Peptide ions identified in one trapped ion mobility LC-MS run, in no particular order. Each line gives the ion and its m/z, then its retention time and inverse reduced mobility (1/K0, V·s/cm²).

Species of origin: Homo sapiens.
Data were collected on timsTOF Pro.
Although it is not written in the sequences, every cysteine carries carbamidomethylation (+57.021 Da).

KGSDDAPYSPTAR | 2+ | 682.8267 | 9.3 min | 0.930
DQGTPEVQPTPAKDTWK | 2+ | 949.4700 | 16.2 min | 1.079
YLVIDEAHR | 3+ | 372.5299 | 16.8 min | 0.719
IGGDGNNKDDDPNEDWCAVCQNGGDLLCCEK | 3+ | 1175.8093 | 27.4 min | 1.066
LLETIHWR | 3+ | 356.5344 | 23.4 min | 0.727
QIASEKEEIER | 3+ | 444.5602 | 9.6 min | 0.755
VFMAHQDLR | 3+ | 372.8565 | 14.0 min | 0.725
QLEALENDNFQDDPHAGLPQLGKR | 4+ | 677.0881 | 25.7 min | 0.913
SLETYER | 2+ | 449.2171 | 11.7 min | 0.782
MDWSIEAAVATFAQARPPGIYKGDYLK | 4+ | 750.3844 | 42.6 min | 0.960
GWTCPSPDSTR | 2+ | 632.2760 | 15.0 min | 0.905
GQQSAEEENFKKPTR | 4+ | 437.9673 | 8.1 min | 0.737
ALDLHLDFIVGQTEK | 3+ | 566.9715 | 35.5 min | 0.860
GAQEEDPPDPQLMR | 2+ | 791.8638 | 18.6 min | 0.980
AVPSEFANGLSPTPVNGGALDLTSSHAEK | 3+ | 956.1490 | 29.9 min | 1.035
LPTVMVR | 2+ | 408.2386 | 20.1 min | 0.755
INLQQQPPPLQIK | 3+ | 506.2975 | 26.2 min | 0.819
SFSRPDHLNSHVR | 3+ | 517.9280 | 9.5 min | 0.789
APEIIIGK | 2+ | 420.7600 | 19.9 min | 0.765
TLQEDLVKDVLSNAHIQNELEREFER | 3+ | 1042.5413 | 41.7 min | 1.085
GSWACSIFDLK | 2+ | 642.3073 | 36.2 min | 0.947
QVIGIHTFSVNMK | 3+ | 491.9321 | 25.7 min | 0.846
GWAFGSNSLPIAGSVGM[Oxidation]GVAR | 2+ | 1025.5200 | 35.6 min | 1.137
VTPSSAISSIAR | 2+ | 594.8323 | 22.2 min | 0.876
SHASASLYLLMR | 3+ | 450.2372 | 27.0 min | 0.765
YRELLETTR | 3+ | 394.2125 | 14.4 min | 0.742
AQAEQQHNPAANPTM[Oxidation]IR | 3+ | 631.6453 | 10.8 min | 0.806
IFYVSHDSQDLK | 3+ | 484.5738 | 17.4 min | 0.790
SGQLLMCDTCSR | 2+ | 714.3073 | 18.0 min | 0.945
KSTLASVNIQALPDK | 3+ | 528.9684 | 22.2 min | 0.816
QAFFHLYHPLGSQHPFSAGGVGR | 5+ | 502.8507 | 25.5 min | 0.839
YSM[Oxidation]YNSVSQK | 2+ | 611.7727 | 9.3 min | 0.886
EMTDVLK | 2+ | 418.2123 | 16.9 min | 0.753
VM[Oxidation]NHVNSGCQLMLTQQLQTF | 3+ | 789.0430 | 33.2 min | 0.909
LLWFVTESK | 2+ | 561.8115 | 35.6 min | 0.871
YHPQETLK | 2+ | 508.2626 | 8.4 min | 0.847
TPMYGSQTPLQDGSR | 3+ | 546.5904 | 18.0 min | 0.806
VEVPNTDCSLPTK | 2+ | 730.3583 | 18.6 min | 0.961
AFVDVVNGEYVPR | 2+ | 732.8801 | 28.7 min | 0.993
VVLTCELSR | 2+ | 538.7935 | 19.5 min | 0.845
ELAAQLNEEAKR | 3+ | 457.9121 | 13.8 min | 0.770
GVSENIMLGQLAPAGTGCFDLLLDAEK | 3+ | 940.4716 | 42.7 min | 1.110
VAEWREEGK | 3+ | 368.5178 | 9.3 min | 0.696
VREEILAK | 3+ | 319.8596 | 10.6 min | 0.691
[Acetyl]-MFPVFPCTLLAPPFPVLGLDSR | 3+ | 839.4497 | 43.2 min | 0.969
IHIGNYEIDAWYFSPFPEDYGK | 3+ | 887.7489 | 42.5 min | 0.935
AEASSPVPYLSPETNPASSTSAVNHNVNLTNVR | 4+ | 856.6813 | 28.1 min | 1.026
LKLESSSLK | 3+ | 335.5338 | 13.3 min | 0.681
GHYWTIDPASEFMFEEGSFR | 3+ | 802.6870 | 39.3 min | 0.910
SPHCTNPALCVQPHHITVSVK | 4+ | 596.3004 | 16.7 min | 0.883
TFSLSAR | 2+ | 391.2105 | 26.5 min | 0.718
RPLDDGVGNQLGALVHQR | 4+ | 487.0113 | 24.3 min | 0.790
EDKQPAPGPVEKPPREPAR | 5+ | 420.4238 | 9.3 min | 0.776
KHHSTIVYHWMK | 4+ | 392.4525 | 11.4 min | 0.717